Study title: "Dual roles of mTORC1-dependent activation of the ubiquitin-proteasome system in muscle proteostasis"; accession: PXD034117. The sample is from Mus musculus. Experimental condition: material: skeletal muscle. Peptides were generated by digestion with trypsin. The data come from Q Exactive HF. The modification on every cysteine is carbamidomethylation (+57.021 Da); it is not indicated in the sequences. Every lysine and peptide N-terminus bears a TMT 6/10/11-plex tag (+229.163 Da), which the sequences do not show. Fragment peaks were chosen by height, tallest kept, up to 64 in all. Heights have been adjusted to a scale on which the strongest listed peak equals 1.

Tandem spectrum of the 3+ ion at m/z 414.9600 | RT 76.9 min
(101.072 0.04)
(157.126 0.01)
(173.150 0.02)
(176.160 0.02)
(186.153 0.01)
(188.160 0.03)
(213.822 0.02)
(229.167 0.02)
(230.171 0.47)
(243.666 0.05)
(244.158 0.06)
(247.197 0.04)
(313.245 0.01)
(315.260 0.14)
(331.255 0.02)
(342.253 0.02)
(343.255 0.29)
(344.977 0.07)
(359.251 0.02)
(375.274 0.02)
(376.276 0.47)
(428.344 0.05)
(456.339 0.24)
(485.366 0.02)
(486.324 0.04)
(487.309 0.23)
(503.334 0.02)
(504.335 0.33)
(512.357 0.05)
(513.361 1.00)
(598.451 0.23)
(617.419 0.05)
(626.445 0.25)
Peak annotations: 376.28 y1, 504.34 y2, 617.42 y3, 343.26 b1, 456.34 b2, 513.36 b3, 626.45 b4, 359.25 y1-NH3, 486.32 y2-H2O, 487.31 y2-NH3, 244.16 y2-NH3++, 315.26 a1, 428.34 a2, 485.37 a3, 598.45 a4, 101.07 imm Q, 230.17 intact tag
Peptide matches:
1) LLGLLQK	0.98
Theoretical neutral mass: 1241.8477 Da | Precursor mass error: +8.4 ppm | Bonds covered: 6 of 6 | Observed mass: 1241.858 Da